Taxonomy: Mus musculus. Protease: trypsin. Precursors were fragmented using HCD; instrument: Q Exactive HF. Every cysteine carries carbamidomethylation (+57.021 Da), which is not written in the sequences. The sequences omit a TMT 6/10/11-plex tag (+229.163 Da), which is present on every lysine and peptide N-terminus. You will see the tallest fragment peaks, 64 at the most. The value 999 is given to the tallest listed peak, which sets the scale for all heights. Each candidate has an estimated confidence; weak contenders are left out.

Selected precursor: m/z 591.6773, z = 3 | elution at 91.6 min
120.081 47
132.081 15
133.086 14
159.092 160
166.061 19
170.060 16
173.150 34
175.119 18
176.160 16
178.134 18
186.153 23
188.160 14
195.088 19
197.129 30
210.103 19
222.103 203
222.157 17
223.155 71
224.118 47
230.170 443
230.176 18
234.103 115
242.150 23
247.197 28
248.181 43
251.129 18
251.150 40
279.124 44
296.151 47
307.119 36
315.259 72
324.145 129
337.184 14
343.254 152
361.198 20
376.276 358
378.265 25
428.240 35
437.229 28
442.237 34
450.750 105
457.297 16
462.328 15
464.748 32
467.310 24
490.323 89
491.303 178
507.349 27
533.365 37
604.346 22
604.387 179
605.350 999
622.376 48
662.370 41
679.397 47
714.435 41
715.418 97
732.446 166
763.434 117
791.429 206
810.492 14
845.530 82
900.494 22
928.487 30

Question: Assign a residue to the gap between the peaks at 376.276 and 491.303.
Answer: The separation is 115.027, consistent with aspartate (D) at residue mass 115.027.

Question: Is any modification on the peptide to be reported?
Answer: No, none.

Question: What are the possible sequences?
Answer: LFDWHIQLDK
Certainty: confident, 99%

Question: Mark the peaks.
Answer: 376.276 [y(1)]; 491.303 [y(2)]; 604.387 [y(3)]; 732.446 [y(4)]; 845.530 [y(5)]; 343.254 [b(1)]; 490.323 [b(2)]; 605.350 [b(3)]; 791.429 [b(4)]; 928.487 [b(5)]; 464.748 [b(5)^2]; 714.435 [y(4)-H2O]; 715.418 [y(4)-NH3]; 315.259 [a(1)]; 462.328 [a(2)]; 763.434 [a(4)]; 900.494 [a(5)]; 223.155 [int(HI-CO)]; 242.150 [int(IQ)]; 251.150 [int(HI)]; 296.151 [int(WH-CO)]; 324.145 [int(WH)]; 437.229 [int(WHI)]; 120.081 [Imm-F]; 159.092 [Imm-W]; 230.170 [tag ion]